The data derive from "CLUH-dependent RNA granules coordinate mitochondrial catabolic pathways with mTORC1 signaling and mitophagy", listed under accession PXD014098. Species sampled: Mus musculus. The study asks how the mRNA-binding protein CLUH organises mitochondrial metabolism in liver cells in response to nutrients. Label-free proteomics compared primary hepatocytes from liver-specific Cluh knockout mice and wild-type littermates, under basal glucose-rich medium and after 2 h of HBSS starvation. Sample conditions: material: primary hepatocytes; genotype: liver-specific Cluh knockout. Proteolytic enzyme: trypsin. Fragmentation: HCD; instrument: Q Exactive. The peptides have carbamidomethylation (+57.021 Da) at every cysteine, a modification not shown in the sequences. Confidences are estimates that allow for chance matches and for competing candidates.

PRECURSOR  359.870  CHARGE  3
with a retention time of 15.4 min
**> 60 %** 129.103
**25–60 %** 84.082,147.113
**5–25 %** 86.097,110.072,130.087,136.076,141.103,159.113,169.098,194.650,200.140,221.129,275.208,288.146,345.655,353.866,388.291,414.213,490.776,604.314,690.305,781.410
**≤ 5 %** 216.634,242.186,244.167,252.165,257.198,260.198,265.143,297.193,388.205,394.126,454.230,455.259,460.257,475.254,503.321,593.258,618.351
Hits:
#1 LFDQAN[+0.9840]KLK - moderate
Marked peaks:
147.113 → y1
260.198 → y2
388.291 → y3
194.650 → y3++
503.321 → y4
252.165 → y4++
690.305 → b6
129.103 → y1-H2O
130.087 → y1-NH3
242.186 → y2-H2O
353.866 → precursor-H2O+++
84.082 → imm(K-NH3)
86.097 → imm(L/I)